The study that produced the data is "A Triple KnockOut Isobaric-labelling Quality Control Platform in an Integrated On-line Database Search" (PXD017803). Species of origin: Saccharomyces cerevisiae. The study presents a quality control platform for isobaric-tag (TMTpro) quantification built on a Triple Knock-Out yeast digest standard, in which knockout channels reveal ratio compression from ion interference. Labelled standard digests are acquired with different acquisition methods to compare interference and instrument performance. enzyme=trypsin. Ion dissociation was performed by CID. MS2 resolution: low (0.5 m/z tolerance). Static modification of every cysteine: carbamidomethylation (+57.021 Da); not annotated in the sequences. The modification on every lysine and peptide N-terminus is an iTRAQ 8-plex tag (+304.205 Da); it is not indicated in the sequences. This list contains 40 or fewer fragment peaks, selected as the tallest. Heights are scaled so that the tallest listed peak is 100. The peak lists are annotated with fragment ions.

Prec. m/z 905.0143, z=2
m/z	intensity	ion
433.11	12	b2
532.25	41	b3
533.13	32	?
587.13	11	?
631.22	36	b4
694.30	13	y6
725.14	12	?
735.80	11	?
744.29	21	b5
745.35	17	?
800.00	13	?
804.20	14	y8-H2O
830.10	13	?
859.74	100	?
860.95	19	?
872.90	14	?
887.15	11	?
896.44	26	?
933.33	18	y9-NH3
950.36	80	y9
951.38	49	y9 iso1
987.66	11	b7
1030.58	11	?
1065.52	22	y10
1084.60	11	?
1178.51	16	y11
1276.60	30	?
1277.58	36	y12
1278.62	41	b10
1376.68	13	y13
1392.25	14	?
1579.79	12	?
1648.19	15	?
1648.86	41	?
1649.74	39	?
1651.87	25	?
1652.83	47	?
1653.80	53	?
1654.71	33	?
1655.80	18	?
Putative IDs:
1) GAVVIDQGAYAALTR [very high, 99%]
Theoretical neutral mass: 1808.0099 Da; Error: +2.3 ppm; Bonds covered: 8 of 14; Protein match: Glutamate 5-kinase (PRO1, P32264); Residues: 322-336; Order not shown by the fragments: G1-A2, G8-A9, A11-R15